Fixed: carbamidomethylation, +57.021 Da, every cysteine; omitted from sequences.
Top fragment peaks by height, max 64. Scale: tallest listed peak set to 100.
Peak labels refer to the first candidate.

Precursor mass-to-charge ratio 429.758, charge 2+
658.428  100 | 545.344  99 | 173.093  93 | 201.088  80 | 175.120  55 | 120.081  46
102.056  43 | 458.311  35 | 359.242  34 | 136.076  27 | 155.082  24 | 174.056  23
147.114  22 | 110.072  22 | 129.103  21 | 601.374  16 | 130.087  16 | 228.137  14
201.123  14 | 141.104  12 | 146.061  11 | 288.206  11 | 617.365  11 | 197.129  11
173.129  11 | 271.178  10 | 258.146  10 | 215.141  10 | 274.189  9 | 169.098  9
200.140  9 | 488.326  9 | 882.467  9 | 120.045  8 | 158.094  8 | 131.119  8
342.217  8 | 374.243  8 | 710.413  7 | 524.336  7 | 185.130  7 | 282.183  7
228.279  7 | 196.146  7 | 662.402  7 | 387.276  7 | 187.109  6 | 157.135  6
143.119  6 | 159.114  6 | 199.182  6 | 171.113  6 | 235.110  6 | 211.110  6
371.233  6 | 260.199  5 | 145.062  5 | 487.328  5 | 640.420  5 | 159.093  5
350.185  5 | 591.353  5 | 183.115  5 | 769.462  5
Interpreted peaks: 175.120 = y1 +R, 288.206 = y2 +L, 359.242 = y3 +A, 458.311 = y4 +V, 545.344 = y5 +S, 658.428 = y6 +L, 201.088 = b2 +AE, 158.094 = y1-NH3, 271.178 = y2-NH3, 342.217 = y3-NH3, 640.420 = y6-H2O, 769.462 = y7-H2O, 173.093 = a2, 143.119 = internal VA-CO, 157.135 = internal AL-CO, 159.114 = internal SV-CO, 169.098 = internal SV-H2O, 171.113 = internal VA, 173.129 = internal LS-CO, 183.115 = internal LS-H2O, 185.130 = internal AL, 187.109 = internal SV, 201.123 = internal LS, 258.146 = internal SVA, 371.233 = internal LSVA, 102.056 = imm E
Top candidate: AELSVALR [99%]
Mods: none | Share of listed intensity explained: 61% | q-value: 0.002 | Protein: Importin subunit alpha (101747136, A0A8R1WMV6) | Order not shown by the fragments: A1-E2

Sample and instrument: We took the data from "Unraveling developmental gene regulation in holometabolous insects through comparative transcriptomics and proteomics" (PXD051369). Sampled organism(s): Bombyx mori. Cryo-milled whole animals lysed in LDS/DTT, short NuPAGE gel run, in-gel trypsin digestion, C18 StageTips; 50 cm C18 nanoLC, Orbitrap Exploris 480, positive mode, top-20 DDA; MaxQuant LFQ. Experimental condition: material: whole animal; time: egg, freshly laid (white); stage: egg. The digest was prepared with trypsin. Acquisition: HCD on Orbitrap Exploris 480.